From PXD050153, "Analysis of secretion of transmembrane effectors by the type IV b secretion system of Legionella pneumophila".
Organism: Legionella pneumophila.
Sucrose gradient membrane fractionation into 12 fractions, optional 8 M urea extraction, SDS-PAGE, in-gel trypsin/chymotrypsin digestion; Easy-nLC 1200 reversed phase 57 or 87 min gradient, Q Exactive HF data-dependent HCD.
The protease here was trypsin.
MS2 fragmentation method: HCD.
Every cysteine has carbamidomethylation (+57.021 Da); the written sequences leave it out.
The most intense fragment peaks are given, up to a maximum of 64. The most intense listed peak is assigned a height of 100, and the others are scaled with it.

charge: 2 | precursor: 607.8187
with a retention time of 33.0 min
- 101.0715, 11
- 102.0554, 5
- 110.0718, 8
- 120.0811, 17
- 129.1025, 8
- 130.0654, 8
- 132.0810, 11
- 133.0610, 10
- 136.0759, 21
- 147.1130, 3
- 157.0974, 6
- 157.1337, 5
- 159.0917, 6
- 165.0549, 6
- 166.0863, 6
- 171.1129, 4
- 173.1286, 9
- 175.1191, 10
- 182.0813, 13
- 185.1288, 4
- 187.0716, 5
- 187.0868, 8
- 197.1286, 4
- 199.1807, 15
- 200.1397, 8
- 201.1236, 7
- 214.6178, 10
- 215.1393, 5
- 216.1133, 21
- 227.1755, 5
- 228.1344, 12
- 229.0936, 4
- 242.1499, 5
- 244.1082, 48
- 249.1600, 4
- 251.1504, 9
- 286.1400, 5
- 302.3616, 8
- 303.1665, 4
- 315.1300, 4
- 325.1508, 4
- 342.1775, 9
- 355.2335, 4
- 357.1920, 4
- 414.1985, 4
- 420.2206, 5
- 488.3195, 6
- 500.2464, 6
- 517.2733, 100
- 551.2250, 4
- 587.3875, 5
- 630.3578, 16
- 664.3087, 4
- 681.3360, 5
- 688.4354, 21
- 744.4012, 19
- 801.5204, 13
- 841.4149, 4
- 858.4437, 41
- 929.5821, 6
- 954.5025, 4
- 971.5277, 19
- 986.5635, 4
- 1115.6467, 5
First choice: GWLNNLPGSTR
Probability: 99%
Modifications: none
Elemental formula: C53H83N17O16
Monoisotopic mass: 1213.6204 Da
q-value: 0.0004
Observed mass: 1213.623 Da
Termini: one end was not made by the enzyme
Order not fixed by the main ion series: G1-W2, G8-T10
Ions assigned:
mz,ion
159.0917,Imm-W
175.1191,y1
200.1397,internal LN-CO
216.1133,a2
228.1344,internal LN
229.0936,internal NN
244.1082,b2
342.1775,internal LNN
357.1920,b3
420.2206,y4
500.2464,y5-NH3
517.2733,y5
630.3578,y6
681.3360,b6-NH3
744.4012,y7
841.4149,y8-NH3
858.4437,y8
954.5025,y9-NH3
971.5277,y9